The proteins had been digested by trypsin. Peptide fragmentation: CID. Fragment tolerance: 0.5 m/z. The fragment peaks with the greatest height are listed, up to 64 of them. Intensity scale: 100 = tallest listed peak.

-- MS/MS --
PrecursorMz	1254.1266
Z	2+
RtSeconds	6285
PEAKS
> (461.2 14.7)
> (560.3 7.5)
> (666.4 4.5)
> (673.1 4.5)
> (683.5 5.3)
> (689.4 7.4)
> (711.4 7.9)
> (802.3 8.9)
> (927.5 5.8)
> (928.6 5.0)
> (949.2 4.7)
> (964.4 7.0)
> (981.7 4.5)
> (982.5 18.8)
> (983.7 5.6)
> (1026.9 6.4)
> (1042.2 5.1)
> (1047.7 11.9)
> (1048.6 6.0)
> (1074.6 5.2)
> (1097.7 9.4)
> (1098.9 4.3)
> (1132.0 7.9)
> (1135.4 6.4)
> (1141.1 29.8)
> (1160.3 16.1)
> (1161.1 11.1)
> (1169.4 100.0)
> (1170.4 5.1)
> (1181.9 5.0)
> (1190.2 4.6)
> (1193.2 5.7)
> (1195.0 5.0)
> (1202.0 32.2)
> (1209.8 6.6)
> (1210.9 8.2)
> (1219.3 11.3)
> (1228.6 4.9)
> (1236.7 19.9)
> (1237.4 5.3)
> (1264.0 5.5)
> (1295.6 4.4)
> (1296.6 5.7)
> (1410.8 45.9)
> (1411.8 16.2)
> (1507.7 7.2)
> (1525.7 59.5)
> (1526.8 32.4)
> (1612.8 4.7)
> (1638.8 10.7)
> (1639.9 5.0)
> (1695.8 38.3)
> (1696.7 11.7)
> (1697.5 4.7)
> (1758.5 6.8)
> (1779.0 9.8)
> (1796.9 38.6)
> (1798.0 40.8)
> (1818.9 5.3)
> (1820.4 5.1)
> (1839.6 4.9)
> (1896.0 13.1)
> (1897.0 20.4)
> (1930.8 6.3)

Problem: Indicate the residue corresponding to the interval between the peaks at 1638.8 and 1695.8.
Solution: Measured gap 57.0 versus residue mass 57.0: a match to glycine (G).

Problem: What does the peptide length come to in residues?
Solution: The peptide has 24 residues.

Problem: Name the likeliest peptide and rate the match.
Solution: AVGPTGEVTGIDFSENMLEVGKEK
Estimated probability: 99%

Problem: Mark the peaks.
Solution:
| m/z | ion |
|---|---|
| 461.2 | y(4) |
| 560.3 | y(5) |
| 683.5 | a(8) |
| 689.4 | y(6) |
| 711.4 | b(8) |
| 802.3 | y(7) |
| 964.4 | b(11)-H2O |
| 982.5 | b(11) |
| 983.7 | b(11) 13C |
| 1047.7 | y(9) |
| 1048.6 | y(9) 13C |
| 1097.7 | b(12) |
| 1098.9 | b(12) 13C |
| 1160.3 | y(22)-H2O++ |
| 1169.4 | y(22)++ |
| 1410.8 | y(12) |
| 1411.8 | y(12) 13C |
| 1507.7 | y(13)-H2O |
| 1525.7 | y(13) |
| 1526.8 | y(13) 13C |
| 1638.8 | y(14) |
| 1639.9 | y(14) 13C |
| 1695.8 | y(15) |
| 1696.7 | y(15) 13C |
| 1779.0 | y(16)-H2O |
| 1796.9 | y(16) |
| 1798.0 | y(16) 13C |
| 1818.9 | b(18) |
| 1896.0 | y(17) |
| 1930.8 | b(19)-NH3 |

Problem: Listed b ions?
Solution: b8, b11, b12 and b18.

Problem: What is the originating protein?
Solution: Demethylmenaquinone methyltransferase (menG, A6QH20), residues 70 to 93.

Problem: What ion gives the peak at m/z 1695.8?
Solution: The identity of the m/z 1695.8 peak is y(15): the last 15 residues (GIDFSENMLEVGKEK), charge 1+.